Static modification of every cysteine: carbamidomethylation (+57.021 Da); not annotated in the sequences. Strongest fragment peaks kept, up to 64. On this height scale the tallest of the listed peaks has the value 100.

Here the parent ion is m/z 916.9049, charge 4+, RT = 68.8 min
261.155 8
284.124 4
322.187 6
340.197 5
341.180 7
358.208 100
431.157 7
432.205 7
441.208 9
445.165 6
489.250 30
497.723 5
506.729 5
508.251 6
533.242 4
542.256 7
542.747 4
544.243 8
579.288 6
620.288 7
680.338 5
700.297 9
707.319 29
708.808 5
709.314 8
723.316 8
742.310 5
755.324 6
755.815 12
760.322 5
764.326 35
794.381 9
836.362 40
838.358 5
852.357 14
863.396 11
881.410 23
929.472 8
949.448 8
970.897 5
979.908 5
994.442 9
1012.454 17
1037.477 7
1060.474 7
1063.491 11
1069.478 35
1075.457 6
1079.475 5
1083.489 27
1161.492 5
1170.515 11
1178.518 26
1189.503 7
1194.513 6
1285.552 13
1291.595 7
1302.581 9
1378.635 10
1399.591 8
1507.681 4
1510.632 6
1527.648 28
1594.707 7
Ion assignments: 261.16 y2, 358.21 y3, 489.25 y4, 620.29 y5, 707.32 y6, 836.36 y7, 949.45 y8, 1063.49 y9, 1178.52 y10, 1291.60 y11, 1378.64 y12, 1507.68 y13, 1594.71 y14, 1069.48 y19 2+, 322.19 b3, 508.25 b5, 579.29 b6, 680.34 b7, 794.38 b8, 881.41 b9, 441.21 b9 2+, 1012.45 b10, 506.73 b10 2+, 1083.49 b11, 1170.52 b12, 1285.55 b13, 1399.59 b14, 700.30 b14 2+, 1527.65 b15, 764.33 b15 2+, 340.20 y3-H2O, 341.18 y3-NH3, 1161.49 y10-NH3, 1037.48 y19-CH4SO 2+, 1060.47 y19-H2O 2+, 863.40 b9-H2O, 432.21 b9-H2O 2+, 994.44 b10-H2O, 497.72 b10-H2O 2+, 533.24 b11-H2O 2+, 1510.63 b15-NH3, 755.32 b15-H2O 2+, 755.82 b15-NH3 2+, 970.90 b19-NH3 2+, 284.12 int. PEG, 431.16 int. PEGM[+15.9949], 445.17 int. SDNQ, 544.24 int. PEGM[+15.9949]I
Interpretation: ALHGEATNSMASDNQPEGM[+15.9949]ISESLDNLESMMPNK, confident, 99%
Modified residues: oxidation on M19
Precursor mass error: +2.9 ppm
Bond coverage: 25 of 33
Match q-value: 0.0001
Source protein: Double-stranded RNA-specific adenosine deaminase (ADAR, P55265)
Position in protein: 679-712
Neutral mass: 3663.590 Da
Residues the ladder does not order: A1-H3, G4-E5, P16-I20, N33-K34

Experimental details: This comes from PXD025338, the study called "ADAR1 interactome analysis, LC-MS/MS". The sample was obtained from Homo sapiens. Enzyme: trypsin. Acquisition: HCD on Q Exactive.